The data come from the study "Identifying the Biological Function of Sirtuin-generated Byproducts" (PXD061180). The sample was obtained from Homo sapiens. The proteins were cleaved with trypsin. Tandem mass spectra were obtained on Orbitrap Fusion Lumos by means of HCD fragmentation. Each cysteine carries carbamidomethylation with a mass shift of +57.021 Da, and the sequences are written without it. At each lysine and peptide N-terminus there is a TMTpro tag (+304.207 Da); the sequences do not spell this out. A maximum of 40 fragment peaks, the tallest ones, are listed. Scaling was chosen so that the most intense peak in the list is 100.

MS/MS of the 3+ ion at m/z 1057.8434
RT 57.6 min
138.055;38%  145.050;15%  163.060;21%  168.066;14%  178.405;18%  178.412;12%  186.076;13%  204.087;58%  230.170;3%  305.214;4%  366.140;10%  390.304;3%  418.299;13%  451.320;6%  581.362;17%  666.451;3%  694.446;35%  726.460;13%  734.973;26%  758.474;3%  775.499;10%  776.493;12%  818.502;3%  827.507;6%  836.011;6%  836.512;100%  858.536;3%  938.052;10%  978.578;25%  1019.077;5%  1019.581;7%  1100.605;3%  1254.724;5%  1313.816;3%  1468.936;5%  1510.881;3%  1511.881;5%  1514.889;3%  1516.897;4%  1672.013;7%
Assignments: 138.055 is oxonium HexNAc fragment | 168.066 is oxonium HexNAc-2H2O | 186.076 is oxonium HexNAc-H2O | 204.087 is oxonium HexNAc | 305.214 is whole tag | 366.140 is oxonium HexHexNAc | 390.304 is a1+ | 418.299 is b1+ | 451.320 is y1+ | 581.362 is b2+ | 666.451 is a3+ | 694.446 is b3+ | 734.973 is Y0++ | 758.474 is y4-NH3+ | 775.499 is y4+ | 836.512 is Y1++ | 938.052 is Y2++ | 1019.077 is Y3++ | 1019.581 is Y3++ 13C | 1468.936 is Y0+ | 1672.013 is Y1+
Candidates, best first:
- IYIPLN(+1702.58)K: 0.90
Formula: C122[13C]14H225N13[15N]4O66
Protein: Nicastrin (NCSTN, Q92542)
Taxon: Homo sapiens
Residues the ladder does not order: P4-N6